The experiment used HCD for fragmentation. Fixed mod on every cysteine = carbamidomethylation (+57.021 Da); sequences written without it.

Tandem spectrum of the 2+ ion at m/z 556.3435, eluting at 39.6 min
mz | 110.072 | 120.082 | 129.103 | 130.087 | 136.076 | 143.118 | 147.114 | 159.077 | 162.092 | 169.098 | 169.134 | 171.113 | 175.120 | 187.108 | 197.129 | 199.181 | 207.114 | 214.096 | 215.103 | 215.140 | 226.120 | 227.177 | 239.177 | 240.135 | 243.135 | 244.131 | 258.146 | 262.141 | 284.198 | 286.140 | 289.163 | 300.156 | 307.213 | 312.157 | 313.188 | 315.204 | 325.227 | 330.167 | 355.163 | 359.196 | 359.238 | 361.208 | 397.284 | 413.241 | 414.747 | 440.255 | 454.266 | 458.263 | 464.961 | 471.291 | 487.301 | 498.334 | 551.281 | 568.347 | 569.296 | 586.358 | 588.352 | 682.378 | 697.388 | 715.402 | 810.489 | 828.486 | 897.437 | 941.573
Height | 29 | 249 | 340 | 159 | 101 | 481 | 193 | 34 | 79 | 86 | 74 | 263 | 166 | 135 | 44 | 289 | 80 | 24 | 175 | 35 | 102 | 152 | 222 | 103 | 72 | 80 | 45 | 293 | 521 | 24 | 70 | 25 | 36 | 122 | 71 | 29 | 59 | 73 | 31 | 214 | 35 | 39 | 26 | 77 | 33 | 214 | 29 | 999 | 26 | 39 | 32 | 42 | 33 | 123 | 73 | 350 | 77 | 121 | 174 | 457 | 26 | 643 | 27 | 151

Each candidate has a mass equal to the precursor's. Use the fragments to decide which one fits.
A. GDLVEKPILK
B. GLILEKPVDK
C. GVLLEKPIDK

Best fit: B
How many b and y ions match? 2 for A, 13 for B and 2 for C.

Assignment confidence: confident, 99%
Explained peaks: {"129.103": "y1-H2O", "130.087": "y1-NH3", "143.118": "a2", "147.114": "y1", "169.134": "internal PV-CO", "171.113": "b2", "187.108": "internal VD-CO", "197.129": "internal PV", "199.181": "internal LI-CO", "215.103": "internal VD", "215.140": "internal LE-CO", "227.177": "internal LI", "240.135": "internal EK-H2O", "243.135": "internal LE", "244.131": "y2-H2O", "258.146": "internal EK", "262.141": "y2", "284.198": "b3", "312.157": "internal PVD", "325.227": "internal KPV", "361.208": "y3", "397.284": "b4", "414.747": "y7++", "440.255": "y4-H2O", "454.266": "internal EKPV", "458.263": "y4", "471.291": "y8++", "568.347": "y5-H2O", "586.358": "y5", "697.388": "y6-H2O", "715.402": "y6", "828.486": "y7", "941.573": "y8"}